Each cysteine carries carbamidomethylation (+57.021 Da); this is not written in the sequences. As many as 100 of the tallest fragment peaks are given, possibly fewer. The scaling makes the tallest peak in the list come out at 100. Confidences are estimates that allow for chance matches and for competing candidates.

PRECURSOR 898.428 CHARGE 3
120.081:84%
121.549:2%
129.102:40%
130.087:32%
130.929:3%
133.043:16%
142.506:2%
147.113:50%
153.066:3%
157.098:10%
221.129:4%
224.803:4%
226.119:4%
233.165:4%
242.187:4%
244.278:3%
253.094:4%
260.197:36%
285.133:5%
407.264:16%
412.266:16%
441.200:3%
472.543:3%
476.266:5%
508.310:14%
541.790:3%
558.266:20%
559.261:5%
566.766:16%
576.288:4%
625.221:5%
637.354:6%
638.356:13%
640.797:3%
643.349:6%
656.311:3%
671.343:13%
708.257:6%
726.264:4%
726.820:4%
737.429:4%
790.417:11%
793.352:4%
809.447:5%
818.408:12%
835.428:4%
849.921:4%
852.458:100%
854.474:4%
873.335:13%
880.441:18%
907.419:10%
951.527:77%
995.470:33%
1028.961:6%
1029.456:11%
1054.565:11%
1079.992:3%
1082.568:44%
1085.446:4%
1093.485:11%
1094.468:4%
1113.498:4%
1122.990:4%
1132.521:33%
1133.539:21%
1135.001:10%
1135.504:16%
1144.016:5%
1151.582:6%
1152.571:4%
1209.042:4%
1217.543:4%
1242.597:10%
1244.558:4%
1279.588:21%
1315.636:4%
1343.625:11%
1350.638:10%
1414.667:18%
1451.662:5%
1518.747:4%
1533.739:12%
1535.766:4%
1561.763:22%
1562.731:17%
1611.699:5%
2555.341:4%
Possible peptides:
* [Carbamyl]-LVRPEVDVMCTAFHDNEETFLK (confidence 80%)
Precursor neutral mass: 2692.262 Da
Assignments: Imm-F at 120.081, a(1) at 129.102, y(1)-17 at 130.087, Imm-C(cam) at 133.043, y(1) at 147.113, b(1) at 157.098, y(2)-18 at 242.187, internal-HD at 253.094, y(2) at 260.197, internal-FH at 285.133, y(3) at 407.264, b(3) at 412.266, internal-PEVD at 441.200, b(8)^2 at 476.266, y(4) at 508.310, b(9)^2 at 541.790, y(9)^2 at 566.766, y(5) at 637.354, b(5) at 638.356, b(6) at 737.429, b(7)-17 at 835.428, b(14)^2 at 849.921, b(7) at 852.458, y(7) at 880.441, b(15)^2 at 907.419, b(8) at 951.527, y(8) at 995.470, b(17)^2 at 1028.961, b(17)^2 13C at 1029.456, a(9) at 1054.565, b(9) at 1082.568, b(18)^2 at 1093.485, y(9) at 1132.521, b(19)-18^2 at 1135.001, b(19)-17^2 at 1135.504, b(19)^2 at 1144.016, b(20)-17^2 at 1209.042, b(20)^2 at 1217.543, b(10) at 1242.597, y(10) at 1279.588, b(11) at 1343.625, y(11) at 1350.638, b(12) at 1414.667, y(12) at 1451.662, b(13) at 1561.763, y(13) at 1611.699

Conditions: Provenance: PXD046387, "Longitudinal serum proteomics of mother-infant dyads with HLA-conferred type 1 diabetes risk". organism=Homo sapiens. Sample details: material: serum; clinical group: HLA-conferred type 1 diabetes risk. Digested with trypsin. Recorded with HCD fragmentation (instrument: Q Exactive HF).